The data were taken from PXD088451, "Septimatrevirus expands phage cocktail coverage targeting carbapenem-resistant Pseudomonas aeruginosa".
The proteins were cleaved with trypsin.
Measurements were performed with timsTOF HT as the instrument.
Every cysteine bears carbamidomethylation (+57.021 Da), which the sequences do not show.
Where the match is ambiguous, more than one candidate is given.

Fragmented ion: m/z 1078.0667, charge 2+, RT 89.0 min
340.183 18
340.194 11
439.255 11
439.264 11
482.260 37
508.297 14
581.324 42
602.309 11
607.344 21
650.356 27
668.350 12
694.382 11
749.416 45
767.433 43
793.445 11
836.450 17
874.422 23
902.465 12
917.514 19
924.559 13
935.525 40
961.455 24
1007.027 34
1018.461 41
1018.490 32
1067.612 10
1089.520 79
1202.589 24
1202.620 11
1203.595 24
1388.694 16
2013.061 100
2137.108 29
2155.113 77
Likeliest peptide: AAPLEVSVSVIAGSEDDINLR
Reliability: 99%
Chemical formula: C92H155N25O34 | Monoisotopic mass: 2154.1168 Da | Precursor neutral mass: 2154.119 Da
Interpreted peaks:
m/z 874.422: y7
m/z 961.455: y8
m/z 1018.490: y9
m/z 1089.520: y10
m/z 1202.589: y11
m/z 1388.694: y13
m/z 2013.061: y19
m/z 1007.027: y19++
m/z 482.260: b5
m/z 581.324: b6
m/z 668.350: b7
m/z 767.433: b8
m/z 650.356: b7-H2O
m/z 749.416: b8-H2O
m/z 836.450: b9-H2O
m/z 935.525: b10-H2O
m/z 2155.113: precursor
m/z 340.183: int PLE
m/z 439.255: int PLEV
m/z 1203.595: y11 13C